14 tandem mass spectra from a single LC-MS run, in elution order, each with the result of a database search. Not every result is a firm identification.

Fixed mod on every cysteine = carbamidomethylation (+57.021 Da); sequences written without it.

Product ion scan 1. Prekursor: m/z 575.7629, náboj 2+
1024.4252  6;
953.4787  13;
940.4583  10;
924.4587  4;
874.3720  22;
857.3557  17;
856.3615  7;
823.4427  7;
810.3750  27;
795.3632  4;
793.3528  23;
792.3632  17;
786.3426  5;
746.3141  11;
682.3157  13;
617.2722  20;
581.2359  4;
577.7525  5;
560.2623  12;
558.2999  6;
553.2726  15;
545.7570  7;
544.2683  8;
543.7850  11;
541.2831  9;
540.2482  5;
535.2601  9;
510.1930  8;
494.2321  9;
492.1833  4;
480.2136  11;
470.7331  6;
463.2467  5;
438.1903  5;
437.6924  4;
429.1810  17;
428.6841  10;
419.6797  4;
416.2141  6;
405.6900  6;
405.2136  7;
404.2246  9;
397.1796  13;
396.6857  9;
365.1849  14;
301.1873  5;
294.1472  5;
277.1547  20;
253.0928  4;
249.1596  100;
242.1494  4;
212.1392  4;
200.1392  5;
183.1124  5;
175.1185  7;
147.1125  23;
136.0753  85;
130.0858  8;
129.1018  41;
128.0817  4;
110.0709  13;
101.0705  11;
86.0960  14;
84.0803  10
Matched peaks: y1+ +K at 147.1125 | y2+ +M[+15.9949] at 294.1472 | y3+ +A at 365.1849 | y4+ +D at 480.2136 | y5+ +H at 617.2722 | y6+ +E at 746.3141 | y7+ +Q at 874.3720 | y7++ at 437.6924 | y8++ +I at 494.2321 | b2+ +YI at 277.1547 | b3+ +Q at 405.2136 | b6+ +EHD at 786.3426 | y1-H2O+ at 129.1018 | y1-NH3+ at 130.0858 | y3-CH4SO+ at 301.1873 | y4-CH4SO+ at 416.2141 | y5-CH4SO+ at 553.2726 | y6-CH4SO+ at 682.3157 | y7-CH4SO+ at 810.3750 | y7-H2O+ at 856.3615 | y7-CH4SO++ at 405.6900 | y7-H2O++ at 428.6841 | y7-NH3++ at 429.1810 | a2+ at 249.1596 | int(IQ) at 242.1494 | int(HD) at 253.0928 | int(QEHD) at 510.1930 | K-NH3 immonium at 84.0803 | L/I immonium at 86.0960 | Q immonium at 101.0705 | H immonium at 110.0709 | Y immonium at 136.0753
Proposed peptide: YIQEHDAM[+15.9949]K (near certain)
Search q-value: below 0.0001
Taxon: Prevotella intermedia
Neutral mass: 1149.511 Da

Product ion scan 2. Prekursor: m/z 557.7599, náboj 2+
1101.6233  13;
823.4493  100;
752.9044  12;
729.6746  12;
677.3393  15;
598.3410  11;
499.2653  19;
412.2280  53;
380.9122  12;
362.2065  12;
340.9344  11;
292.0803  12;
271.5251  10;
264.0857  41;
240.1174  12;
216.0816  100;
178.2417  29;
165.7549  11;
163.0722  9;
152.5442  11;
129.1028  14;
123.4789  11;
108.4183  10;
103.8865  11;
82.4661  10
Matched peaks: y4+ at 362.2065 | y5+ +H at 499.2653 | y6+ +V at 598.3410 | y8+ +PQ at 823.4493 | y8++ at 412.2280 | b2+ +CM at 292.0803 | y1-H2O+ at 129.1028 | a2+ at 264.0857
Proposed peptide: CMPQVHGASK (very likely)
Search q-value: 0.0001
Neutral mass: 1113.505 Da

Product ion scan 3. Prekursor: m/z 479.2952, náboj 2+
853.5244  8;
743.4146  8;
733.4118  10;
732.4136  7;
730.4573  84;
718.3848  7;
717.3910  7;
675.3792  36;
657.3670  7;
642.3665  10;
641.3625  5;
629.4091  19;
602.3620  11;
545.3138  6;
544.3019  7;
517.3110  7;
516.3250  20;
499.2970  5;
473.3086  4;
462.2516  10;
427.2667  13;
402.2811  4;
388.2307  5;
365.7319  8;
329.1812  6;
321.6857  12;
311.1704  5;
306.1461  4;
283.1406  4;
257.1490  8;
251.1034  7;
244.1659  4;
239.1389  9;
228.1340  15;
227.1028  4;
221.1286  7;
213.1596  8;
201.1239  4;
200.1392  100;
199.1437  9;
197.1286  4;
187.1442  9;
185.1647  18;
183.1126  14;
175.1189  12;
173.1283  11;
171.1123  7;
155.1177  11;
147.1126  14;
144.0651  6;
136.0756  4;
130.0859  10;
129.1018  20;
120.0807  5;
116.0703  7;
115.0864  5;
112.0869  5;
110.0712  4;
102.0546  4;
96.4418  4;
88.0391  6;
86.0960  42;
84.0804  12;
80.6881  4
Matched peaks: y1+ +K at 147.1126 | y3+ +VR at 402.2811 | y4+ +N at 516.3250 | y5+ +I at 629.4091 | y6+ +T at 730.4573 | y6++ at 365.7319 | b2+ +NI at 228.1340 | b3+ +T at 329.1812 | y1-H2O+ at 129.1018 | y1-NH3+ at 130.0859 | y4-NH3+ at 499.2970 | b3-H2O+ at 311.1704 | a2+ at 200.1392 | K-NH3 immonium at 84.0804 | L/I immonium at 86.0960 | R-NH3 immonium at 112.0869
Proposed peptide: NITINVRK (near certain)
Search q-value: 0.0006
Neutral mass: 956.576 Da

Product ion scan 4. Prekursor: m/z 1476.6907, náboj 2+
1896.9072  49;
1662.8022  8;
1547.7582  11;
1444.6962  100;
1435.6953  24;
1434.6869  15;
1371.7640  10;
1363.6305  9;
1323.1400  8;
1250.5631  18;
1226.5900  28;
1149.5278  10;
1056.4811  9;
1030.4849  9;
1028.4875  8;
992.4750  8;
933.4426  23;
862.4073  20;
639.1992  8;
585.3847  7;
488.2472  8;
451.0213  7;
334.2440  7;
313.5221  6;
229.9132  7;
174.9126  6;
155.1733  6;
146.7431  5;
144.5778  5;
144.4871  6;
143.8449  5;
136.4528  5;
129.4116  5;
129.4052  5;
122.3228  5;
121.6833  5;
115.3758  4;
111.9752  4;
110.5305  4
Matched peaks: y4+ at 488.2472 | y7+ +PNY at 862.4073 | y8+ +A at 933.4426 | y10+ +SE at 1149.5278 | y11+ +T at 1250.5631 | y13+ +AI at 1434.6869 | y14+ +I at 1547.7582 | y15+ +D at 1662.8022 | y17+ +PH at 1896.9072 | b10+ at 1056.4811 | b10-CH4SO+ at 992.4750 | b12-CH4SO+ at 1226.5900 | a10+ at 1028.4875 | prec-CH4SO++ at 1444.6962 | y13+ isotope at 1435.6953
Proposed peptide: ITNAGVM[+15.9949]ESHPHDIAITSEAPNYSRPE (very likely)
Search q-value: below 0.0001
Taxon: Prevotella intermedia
Neutral mass: 2951.367 Da

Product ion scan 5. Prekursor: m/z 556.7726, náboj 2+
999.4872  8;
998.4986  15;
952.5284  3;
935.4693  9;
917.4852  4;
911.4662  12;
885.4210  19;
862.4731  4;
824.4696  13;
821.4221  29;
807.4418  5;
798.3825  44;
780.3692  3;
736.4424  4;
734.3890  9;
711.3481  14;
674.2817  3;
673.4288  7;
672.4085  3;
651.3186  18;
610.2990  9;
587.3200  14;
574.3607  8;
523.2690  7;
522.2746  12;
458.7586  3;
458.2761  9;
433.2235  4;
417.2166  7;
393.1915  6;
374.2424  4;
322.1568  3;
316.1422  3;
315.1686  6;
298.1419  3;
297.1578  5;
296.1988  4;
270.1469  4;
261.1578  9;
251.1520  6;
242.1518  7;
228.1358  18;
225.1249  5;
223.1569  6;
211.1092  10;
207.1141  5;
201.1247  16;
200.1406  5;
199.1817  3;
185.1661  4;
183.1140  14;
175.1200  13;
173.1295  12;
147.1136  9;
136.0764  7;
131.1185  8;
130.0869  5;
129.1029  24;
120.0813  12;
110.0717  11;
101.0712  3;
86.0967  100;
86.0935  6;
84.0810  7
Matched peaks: y1+ +R at 175.1200 | y2+ +M[+15.9949] at 322.1568 | y4+ +SL at 522.2746 | y5+ +E at 651.3186 | y6+ +F at 798.3825 | y7+ +S at 885.4210 | b2+ +LN at 228.1358 | b3+ +S at 315.1686 | y4-CH4SO+ at 458.2761 | y5-CH4SO+ at 587.3200 | y6-CH4SO+ at 734.3890 | y6-H2O+ at 780.3692 | y7-CH4SO+ at 821.4221 | y8-CH4SO+ at 935.4693 | b2-NH3+ at 211.1092 | b3-H2O+ at 297.1578 | b3-NH3+ at 298.1419 | a2+ at 200.1406 | L/I immonium at 86.0967 | F immonium at 120.0813
Proposed peptide: LNSFESLM[+15.9949]R (near certain)
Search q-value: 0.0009
Neutral mass: 1111.531 Da
Likely co-fragmented peptide: ISISTSGGSFR, 2+, precursor 556.29. Ions: b2+ at 201.1247 | y5+ at 523.2690 | y6+ at 610.2990 | y7+ at 711.3481 | y9+ at 911.4662 | y10+ at 998.4986

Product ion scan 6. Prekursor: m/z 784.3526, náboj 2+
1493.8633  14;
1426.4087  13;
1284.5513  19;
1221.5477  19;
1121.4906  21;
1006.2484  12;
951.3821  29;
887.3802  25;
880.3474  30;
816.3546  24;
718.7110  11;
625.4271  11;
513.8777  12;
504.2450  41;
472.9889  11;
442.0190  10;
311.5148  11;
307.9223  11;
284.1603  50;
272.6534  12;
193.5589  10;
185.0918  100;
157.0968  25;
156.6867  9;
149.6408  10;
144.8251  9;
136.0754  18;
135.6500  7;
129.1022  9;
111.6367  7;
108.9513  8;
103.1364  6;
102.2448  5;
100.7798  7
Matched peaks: y8+ at 880.3474 | y9+ +A at 951.3821 | y11+ +GI at 1121.4906 | y12+ +Y at 1284.5513 | b2+ +SP at 185.0918 | b3+ +V at 284.1603 | b5+ +YG at 504.2450 | y1-H2O+ at 129.1022 | y9-CH4SO+ at 887.3802 | a2+ at 157.0968 | Y immonium at 136.0754
Proposed peptide: SPVYGIAGNDGM[+15.9949]NEK (very likely)
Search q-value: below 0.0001
Taxon: Prevotella intermedia
Neutral mass: 1566.691 Da

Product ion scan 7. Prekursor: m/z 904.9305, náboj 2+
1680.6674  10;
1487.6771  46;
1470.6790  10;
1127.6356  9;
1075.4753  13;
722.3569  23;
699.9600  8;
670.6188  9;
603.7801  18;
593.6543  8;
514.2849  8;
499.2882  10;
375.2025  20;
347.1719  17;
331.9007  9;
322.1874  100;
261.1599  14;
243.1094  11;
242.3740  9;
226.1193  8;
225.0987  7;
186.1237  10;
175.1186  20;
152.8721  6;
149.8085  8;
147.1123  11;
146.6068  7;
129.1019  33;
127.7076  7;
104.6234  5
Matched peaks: y1+ +R at 175.1186 | y2+ +F at 322.1874 | y5+ +ERD at 722.3569 | y10++ at 603.7801 | b2+ +LF at 261.1599 | b3+ +N at 375.2025 | b13+ at 1487.6771 | y9-NH3+ at 1075.4753
Proposed peptide: LFNVENPSADERDFR (very likely)
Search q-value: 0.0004
Neutral mass: 1807.846 Da

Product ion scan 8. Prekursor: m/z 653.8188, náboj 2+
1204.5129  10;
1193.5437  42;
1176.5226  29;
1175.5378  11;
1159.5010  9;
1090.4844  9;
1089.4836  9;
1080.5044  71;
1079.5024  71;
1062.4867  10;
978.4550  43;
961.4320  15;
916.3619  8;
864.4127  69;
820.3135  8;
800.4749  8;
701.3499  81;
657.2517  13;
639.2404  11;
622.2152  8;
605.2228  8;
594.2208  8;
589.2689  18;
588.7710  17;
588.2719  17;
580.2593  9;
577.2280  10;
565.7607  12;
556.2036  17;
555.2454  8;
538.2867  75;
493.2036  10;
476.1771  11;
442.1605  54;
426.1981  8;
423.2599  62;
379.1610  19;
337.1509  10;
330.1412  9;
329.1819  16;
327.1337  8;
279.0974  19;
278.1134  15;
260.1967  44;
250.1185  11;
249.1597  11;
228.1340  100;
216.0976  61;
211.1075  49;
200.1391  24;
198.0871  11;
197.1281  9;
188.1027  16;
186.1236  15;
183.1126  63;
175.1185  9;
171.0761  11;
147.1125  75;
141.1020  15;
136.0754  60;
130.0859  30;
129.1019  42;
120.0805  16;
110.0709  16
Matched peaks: y1+ +K at 147.1125 | y2+ +L at 260.1967 | y3+ +Y at 423.2599 | y4+ +D at 538.2867 | y5+ +Y at 701.3499 | y6+ +Y at 864.4127 | y7+ +N at 978.4550 | y8+ +T at 1079.5024 | y9+ +N at 1193.5437 | b2+ +IN at 228.1340 | b3+ +T at 329.1819 | y1-H2O+ at 129.1019 | y1-NH3+ at 130.0859 | y7-NH3+ at 961.4320 | y9-H2O+ at 1175.5378 | y9-NH3+ at 1176.5226 | b2-NH3+ at 211.1075 | b4-NH3+ at 426.1981 | b5-H2O+ at 588.2719 | a2+ at 200.1391 | int(NT-CO) at 188.1027 | int(NT-H2O) at 198.0871 | int(NT) at 216.0976 | int(NY-CO) at 250.1185 | int(NY) at 278.1134 | int(YD) at 279.0974 | int(YY) at 327.1337 | int(NTN) at 330.1412 | int(TNY) at 379.1610 | int(YYD) at 442.1605 | int(NTNY) at 493.2036 | int(YDYL) at 555.2454 | int(NYYD) at 556.2036 | int(YYDY) at 605.2228 | Y immonium at 136.0754 | y8+ isotope at 1080.5044
Proposed peptide: INTNYYDYLK (near certain)
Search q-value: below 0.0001
Neutral mass: 1305.623 Da

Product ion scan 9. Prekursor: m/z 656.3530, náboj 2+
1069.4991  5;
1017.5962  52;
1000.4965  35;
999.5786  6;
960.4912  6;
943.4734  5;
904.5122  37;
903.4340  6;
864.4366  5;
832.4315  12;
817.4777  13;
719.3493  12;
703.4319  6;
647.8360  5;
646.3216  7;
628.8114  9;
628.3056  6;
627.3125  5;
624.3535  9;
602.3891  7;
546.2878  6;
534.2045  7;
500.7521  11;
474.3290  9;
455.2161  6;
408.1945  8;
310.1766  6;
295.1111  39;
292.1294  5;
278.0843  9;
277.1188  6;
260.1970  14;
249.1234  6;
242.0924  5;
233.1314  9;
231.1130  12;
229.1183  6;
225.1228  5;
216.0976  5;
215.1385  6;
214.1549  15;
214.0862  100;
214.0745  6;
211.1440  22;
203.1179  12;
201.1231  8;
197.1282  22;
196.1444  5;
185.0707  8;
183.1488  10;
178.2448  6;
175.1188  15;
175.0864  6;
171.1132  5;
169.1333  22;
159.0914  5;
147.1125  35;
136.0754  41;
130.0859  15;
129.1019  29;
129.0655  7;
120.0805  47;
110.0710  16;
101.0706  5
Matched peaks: y1+ +K at 147.1125 | y2+ +L at 260.1970 | y4+ +TL at 474.3290 | y5+ +Q at 602.3891 | y6+ +T at 703.4319 | y7+ +N at 817.4777 | y8+ +S at 904.5122 | y9+ +L at 1017.5962 | b2+ +FM[+15.9949] at 295.1111 | b3+ +L at 408.1945 | y1-H2O+ at 129.1019 | y1-NH3+ at 130.0859 | y9-H2O+ at 999.5786 | b2-CH4SO+ at 231.1130 | b6-CH4SO+ at 646.3216 | prec-CH4SO++ at 624.3535 | prec-NH3++ at 647.8360 | Q immonium at 101.0706 | F immonium at 120.0805
Proposed peptide: FM[+15.9949]LSNTQTLLK (near certain)
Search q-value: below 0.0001
Neutral mass: 1310.691 Da

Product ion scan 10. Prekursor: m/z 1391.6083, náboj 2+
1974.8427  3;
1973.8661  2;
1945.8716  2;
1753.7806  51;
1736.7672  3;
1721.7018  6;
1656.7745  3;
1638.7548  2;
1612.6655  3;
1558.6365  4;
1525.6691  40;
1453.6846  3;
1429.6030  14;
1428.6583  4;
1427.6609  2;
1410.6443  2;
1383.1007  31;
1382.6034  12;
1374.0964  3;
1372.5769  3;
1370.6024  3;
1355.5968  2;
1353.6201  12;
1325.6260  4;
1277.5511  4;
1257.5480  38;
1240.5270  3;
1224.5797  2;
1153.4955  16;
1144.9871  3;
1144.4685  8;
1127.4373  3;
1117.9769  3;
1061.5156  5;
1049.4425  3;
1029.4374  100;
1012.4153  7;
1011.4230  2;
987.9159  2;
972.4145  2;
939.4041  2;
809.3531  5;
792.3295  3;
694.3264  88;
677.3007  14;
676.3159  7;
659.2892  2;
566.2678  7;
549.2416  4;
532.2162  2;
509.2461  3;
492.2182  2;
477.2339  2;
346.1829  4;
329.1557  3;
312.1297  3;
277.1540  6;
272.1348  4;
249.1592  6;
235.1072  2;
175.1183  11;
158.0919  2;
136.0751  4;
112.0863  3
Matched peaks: y1+ +R at 175.1183 | y3+ +GN at 346.1829 | y4+ +Y at 509.2461 | y5+ +G at 566.2678 | y6+ +Q at 694.3264 | y7+ +D at 809.3531 | y8+ +Y at 972.4145 | y9+ +G at 1029.4374 | y10+ +D at 1144.4685 | y11+ +L at 1257.5480 | y12+ +D at 1372.5769 | y13+ +G at 1429.6030 | y14+ +E at 1558.6365 | y15+ +Y at 1721.7018 | y16++ +R at 939.4041 | y19++ +GWN at 1117.9769 | y20++ +A at 1153.4955 | b2+ +IY at 277.1540 | b4+ +AE at 477.2339 | b9+ at 1061.5156 | b10+ +Y at 1224.5797 | b11+ +E at 1353.6201 | b12+ +G at 1410.6443 | b13+ +D at 1525.6691 | b14+ +L at 1638.7548 | b15+ +D at 1753.7806 | b17+ +GY at 1973.8661 | y1-NH3+ at 158.0919 | y2-NH3+ at 272.1348 | y3-NH3+ at 329.1557 | y4-NH3+ at 492.2182 | y5-NH3+ at 549.2416 | y6-NH3+ at 677.3007 | y7-NH3+ at 792.3295 | y9-H2O+ at 1011.4230 | y9-NH3+ at 1012.4153 | y10-NH3+ at 1127.4373 | y11-NH3+ at 1240.5270 | y17-NH3++ at 987.9159 | y20-NH3++ at 1144.9871 | b15-NH3+ at 1736.7672 | a2+ at 249.1592 | a11+ at 1325.6260 | a17+ at 1945.8716 | prec-H2O++ at 1382.6034 | prec-NH3++ at 1383.1007 | int(YA) at 235.1072 | R-NH3 immonium at 112.0863 | Y immonium at 136.0751
Proposed peptide: IYAEAGWNRYEGDLDGYDQGYGNR (near certain)
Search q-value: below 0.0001
Neutral mass: 2781.202 Da

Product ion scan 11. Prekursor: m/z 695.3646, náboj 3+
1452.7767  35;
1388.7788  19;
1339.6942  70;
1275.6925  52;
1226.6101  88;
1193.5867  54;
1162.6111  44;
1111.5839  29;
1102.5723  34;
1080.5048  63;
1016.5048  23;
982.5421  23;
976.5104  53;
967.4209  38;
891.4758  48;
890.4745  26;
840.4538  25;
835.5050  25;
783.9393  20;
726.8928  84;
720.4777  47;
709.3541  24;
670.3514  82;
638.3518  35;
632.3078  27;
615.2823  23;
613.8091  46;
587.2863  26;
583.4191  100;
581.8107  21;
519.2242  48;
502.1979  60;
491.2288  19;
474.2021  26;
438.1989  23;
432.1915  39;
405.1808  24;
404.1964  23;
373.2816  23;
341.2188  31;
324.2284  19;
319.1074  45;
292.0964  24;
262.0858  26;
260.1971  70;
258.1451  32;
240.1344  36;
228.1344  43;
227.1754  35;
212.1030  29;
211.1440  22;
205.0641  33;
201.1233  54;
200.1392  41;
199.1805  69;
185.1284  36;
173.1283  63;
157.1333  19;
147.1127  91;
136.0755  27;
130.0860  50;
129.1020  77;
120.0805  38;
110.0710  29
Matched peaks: y1+ +K at 147.1127 | y2+ +I at 260.1971 | y3+ +I at 373.2816 | y5+ +PL at 583.4191 | y6+ +H at 720.4777 | y7+ +D at 835.5050 | y8+ +M[+15.9949] at 982.5421 | y9+ +E at 1111.5839 | y10+ +D at 1226.6101 | y10++ at 613.8091 | y11+ +I at 1339.6942 | y11++ at 670.3514 | y12+ +I at 1452.7767 | y12++ at 726.8928 | y14++ +NL at 840.4538 | b2+ +LS at 201.1233 | b3+ +G at 258.1451 | b4+ +M[+15.9949] at 405.1808 | b5+ +N at 519.2242 | b6+ +L at 632.3078 | y1-H2O+ at 129.1020 | y1-NH3+ at 130.0860 | y10-CH4SO+ at 1162.6111 | y10-CH4SO++ at 581.8107 | y11-CH4SO+ at 1275.6925 | y11-CH4SO++ at 638.3518 | y12-CH4SO+ at 1388.7788 | b3-H2O+ at 240.1344 | b5-NH3+ at 502.1979 | b6-NH3+ at 615.2823 | a2+ at 173.1283 | a5+ at 491.2288 | int(LI-CO) at 199.1805 | int(NL-CO) at 200.1392 | int(GM[+15.9949]) at 205.0641 | int(PL) at 211.1440 | int(LI) at 227.1754 | int(NL) at 228.1344 | int(M[+15.9949]N) at 262.0858 | int(SGM[+15.9949]) at 292.0964 | int(GM[+15.9949]N) at 319.1074 | int(PLI) at 324.2284 | int(NLI) at 341.2188 | int(GM[+15.9949]NL) at 432.1915 | H immonium at 110.0710
Proposed peptide: LSGM[+15.9949]NLIIDEM[+15.9949]DHPLIIK (near certain)
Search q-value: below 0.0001
Neutral mass: 2083.072 Da

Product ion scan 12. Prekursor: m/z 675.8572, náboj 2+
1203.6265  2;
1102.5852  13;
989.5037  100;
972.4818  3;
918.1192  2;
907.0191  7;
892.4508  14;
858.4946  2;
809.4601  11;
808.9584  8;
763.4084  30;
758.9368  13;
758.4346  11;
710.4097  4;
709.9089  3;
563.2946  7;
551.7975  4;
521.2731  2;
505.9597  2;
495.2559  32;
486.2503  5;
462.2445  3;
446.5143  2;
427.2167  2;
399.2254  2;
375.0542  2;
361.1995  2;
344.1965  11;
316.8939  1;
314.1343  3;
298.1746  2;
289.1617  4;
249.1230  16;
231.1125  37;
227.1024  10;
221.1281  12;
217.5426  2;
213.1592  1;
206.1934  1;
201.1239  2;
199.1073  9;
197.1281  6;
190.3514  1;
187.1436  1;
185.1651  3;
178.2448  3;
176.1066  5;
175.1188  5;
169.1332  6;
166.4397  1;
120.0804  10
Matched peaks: y1+ +R at 175.1188 | y2+ +W at 361.1995 | y3+ +T at 462.2445 | y4+ +T at 563.2946 | y6+ +SL at 763.4084 | y7+ +E at 892.4508 | y8+ +P at 989.5037 | y8++ at 495.2559 | y9+ +L at 1102.5852 | y9++ at 551.7975 | y10+ +T at 1203.6265 | b2+ +FT at 249.1230 | y8-NH3+ at 972.4818 | y8-H2O++ at 486.2503 | b2-H2O+ at 231.1125 | b3-H2O+ at 344.1965 | a2+ at 221.1281 | int(PE-CO) at 199.1073 | int(SL) at 201.1239 | int(PE) at 227.1024 | int(PES) at 314.1343 | int(LPES) at 427.2167 | F immonium at 120.0804
Proposed peptide: FTLPESLTTWR (near certain)
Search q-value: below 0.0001
Neutral mass: 1349.700 Da

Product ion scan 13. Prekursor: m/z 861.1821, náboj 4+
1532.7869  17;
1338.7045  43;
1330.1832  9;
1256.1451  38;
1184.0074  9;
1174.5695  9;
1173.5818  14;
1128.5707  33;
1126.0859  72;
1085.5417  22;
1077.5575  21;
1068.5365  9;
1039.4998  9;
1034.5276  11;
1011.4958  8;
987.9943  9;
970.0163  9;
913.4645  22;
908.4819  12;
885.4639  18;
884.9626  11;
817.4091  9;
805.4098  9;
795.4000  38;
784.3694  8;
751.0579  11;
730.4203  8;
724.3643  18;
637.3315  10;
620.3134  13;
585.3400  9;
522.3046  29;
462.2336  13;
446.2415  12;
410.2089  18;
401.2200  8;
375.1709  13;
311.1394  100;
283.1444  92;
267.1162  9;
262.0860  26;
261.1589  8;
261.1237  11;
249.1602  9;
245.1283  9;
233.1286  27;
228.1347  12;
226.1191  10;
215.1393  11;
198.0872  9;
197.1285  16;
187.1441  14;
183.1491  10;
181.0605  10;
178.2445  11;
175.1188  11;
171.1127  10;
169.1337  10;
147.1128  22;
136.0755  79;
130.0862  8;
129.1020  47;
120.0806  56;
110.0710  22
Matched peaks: y1+ +R at 175.1188 | y4+ +IYA at 522.3046 | y6+ +SD at 724.3643 | y7+ +A at 795.4000 | y8+ +I at 908.4819 | y10+ +GY at 1128.5707 | y12+ +PL at 1338.7045 | y14+ +GH at 1532.7869 | y16++ +HV at 884.9626 | y18++ +GL at 970.0163 | y21++ +SGA at 1077.5575 | y22++ +P at 1126.0859 | y22+++ at 751.0579 | y23+++ +Y at 805.4098 | y24++ +P at 1256.1451 | b2+ +FY at 311.1394 | b3+ +V at 410.2089 | b5+ +LN at 637.3315 | b6+ +M[+15.9949] at 784.3694 | b5-NH3+ at 620.3134 | a2+ at 283.1444 | int(GL) at 171.1127 | int(LN) at 228.1347 | int(PY-CO) at 233.1286 | int(FP) at 245.1283 | int(PY) at 261.1237 | int(NM[+15.9949]) at 262.0860 | int(LNM[+15.9949]) at 375.1709 | H immonium at 110.0710 | F immonium at 120.0806 | Y immonium at 136.0755 | y16++ isotope at 885.4639
Proposed peptide: FYVLNM[+15.9949]FPYPSGAGLHVGHPLGYIASDIYAR (near certain)
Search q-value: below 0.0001
Taxon: Prevotella intermedia
Neutral mass: 3440.699 Da

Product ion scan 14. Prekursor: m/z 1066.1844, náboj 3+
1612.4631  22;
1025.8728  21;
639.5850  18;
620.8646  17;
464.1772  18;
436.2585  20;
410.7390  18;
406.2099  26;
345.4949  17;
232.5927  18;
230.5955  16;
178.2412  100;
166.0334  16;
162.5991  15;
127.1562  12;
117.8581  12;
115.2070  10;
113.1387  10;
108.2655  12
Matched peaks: y4+ at 406.2099 | b4+ at 464.1772
Proposed peptide: DSNFSVNAGLGVTLM[+15.9949]DHLQISANYNIAMGK (toss-up); or DSNFSVNAGLGVTLMDHLQISANYNIAM[+15.9949]GK (long shot)
Neutral mass: 3195.531 Da

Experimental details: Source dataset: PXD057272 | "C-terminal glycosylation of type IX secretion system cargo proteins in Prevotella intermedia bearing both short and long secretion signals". The analysed material came from Prevotella intermedia ATCC 25611 = DSM 20706. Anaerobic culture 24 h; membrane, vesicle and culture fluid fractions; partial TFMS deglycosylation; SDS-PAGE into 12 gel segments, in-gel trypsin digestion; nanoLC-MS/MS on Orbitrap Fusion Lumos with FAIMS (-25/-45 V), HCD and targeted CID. Enzyme used for proteolysis: trypsin. The mass spectrometer used for acquisition was Orbitrap Fusion Lumos.